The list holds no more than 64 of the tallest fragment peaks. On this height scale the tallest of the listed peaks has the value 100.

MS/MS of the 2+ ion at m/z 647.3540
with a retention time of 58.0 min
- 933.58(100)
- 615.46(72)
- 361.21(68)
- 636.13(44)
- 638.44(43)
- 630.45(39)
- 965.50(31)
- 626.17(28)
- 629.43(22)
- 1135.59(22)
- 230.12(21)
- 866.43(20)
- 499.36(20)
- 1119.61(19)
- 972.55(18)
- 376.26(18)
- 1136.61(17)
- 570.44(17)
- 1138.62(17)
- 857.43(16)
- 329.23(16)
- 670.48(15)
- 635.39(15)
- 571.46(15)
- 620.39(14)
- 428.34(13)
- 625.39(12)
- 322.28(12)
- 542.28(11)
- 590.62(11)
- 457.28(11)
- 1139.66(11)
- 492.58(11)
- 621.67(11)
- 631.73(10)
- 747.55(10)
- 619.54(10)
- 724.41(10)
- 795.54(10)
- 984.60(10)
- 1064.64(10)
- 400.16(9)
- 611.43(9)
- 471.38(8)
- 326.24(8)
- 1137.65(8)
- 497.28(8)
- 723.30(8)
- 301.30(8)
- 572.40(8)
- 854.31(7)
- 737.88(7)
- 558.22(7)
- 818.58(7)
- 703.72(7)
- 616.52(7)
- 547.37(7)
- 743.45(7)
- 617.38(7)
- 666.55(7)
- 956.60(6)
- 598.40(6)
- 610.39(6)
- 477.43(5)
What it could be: {"[TMT6plex]-VVAFTADGER": "almost certain"}
Calculated mass: 1292.6928 Da
Precursor mass error: +0.5 ppm
Bond coverage: 7 of 9
From protein: Stress-70 protein, mitochondrial (HSPA9, P38646)
Species: Homo sapiens
Precursor neutral mass: 1292.693 Da
Termini: one end was not made by the enzyme
Order not fixed by the main ion series: F4-T5, G8-E9
Identified fragments:
933.58 b7
361.21 y3
638.44 precursor-18(2+)
965.50 y9
866.43 y8
499.36 b3
1119.61 b9
972.55 b8-18
329.23 b1
428.34 b2
747.55 b5
471.38 a3
301.30 a1
818.58 b6
547.37 y5

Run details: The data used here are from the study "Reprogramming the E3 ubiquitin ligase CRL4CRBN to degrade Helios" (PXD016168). The material is from Homo sapiens. Conditions of this sample: run type: fraction series; strain: Jurkat; material: cells; health: T-cell acute lymphoblastic leukemia cell line; time: 4 hours; tmt channels: vehicle (DMSO) x3, ALV1 1 µM, ALV2 1 µM; fraction: 8. The peptides come from proteins digested with trypsin. Measured on Orbitrap Fusion Lumos (CID). MS2 resolution: low (0.5 m/z tolerance).